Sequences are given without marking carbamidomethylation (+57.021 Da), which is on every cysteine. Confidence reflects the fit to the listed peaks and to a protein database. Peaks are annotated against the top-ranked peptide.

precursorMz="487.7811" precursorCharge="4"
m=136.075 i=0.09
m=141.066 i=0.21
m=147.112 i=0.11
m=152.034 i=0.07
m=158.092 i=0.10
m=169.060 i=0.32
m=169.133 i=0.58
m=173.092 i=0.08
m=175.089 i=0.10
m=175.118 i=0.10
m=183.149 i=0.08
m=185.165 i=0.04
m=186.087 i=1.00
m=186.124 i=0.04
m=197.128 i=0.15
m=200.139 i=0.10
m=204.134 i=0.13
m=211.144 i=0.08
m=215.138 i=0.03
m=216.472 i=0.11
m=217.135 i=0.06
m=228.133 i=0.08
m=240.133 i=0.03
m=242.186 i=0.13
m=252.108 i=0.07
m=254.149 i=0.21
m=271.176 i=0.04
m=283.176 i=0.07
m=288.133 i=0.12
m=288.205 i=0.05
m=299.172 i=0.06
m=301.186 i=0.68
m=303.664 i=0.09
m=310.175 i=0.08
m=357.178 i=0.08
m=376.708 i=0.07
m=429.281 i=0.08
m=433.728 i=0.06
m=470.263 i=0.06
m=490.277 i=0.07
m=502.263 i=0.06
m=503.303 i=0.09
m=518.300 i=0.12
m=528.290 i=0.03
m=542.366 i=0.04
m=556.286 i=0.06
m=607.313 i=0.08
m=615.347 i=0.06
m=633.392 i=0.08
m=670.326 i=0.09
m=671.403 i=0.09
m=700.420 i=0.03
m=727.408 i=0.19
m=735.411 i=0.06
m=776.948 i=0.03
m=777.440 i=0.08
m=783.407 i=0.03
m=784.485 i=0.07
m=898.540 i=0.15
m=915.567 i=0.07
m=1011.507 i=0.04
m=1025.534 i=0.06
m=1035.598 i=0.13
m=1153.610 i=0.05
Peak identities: y1 +K = 147.112 | y2 +G = 204.134 | y3 +P = 301.186 | y4 +K = 429.281 | y5 +L = 542.366 | y6 +E = 671.403 | y7 +I = 784.485 | y8 +N = 898.540 | y9 +H = 1035.598 | y9^2 = 518.300 | y13^2 = 727.408 | y14^2 +V = 776.948 | b2 +AN = 186.087 | b3 +I = 299.172 | y2-H2O = 186.124 | y3-H2O = 283.176 | b2-NH3 = 169.060 | b8-NH3 = 783.407 | a2 = 158.092 | a3 = 271.176 | int(PV-CO) = 169.133 | int(IP-CO) = 183.149 | int(PV) = 197.128 | int(NI-CO) = 200.139 | int(IP) = 211.144 | int(NI) = 228.133 | int(LK) = 242.186 | int(HN) = 252.108 | int(PVG) = 254.149 | int(NIE) = 357.178 | int(NIEL) = 470.263 | int(PVGTF) = 502.263 | int(PVGTFI) = 615.347
Sequence: ANIPVGTFIHNIELKPGK
Estimated confidence: firm, 99%
PTMs: none
Chemical formula: C90H146N24O24
Share of listed intensity explained: 69%
Bond coverage: 13 of 17
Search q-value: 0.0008
Residues the ladder does not order: A1-N2, G6-I9

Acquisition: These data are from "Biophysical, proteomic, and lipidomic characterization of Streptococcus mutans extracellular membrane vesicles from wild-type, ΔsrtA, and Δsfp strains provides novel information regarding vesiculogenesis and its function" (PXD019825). The sample comes from Streptococcus mutans serotype C. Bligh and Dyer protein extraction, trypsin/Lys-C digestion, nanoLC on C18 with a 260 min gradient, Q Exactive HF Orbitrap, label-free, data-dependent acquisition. Sample conditions: material: cytoplasmic membrane; medium: Terleckyj defined medium; genotype: wild type. Cleavage enzyme: trypsin. Instrument: Q Exactive HF.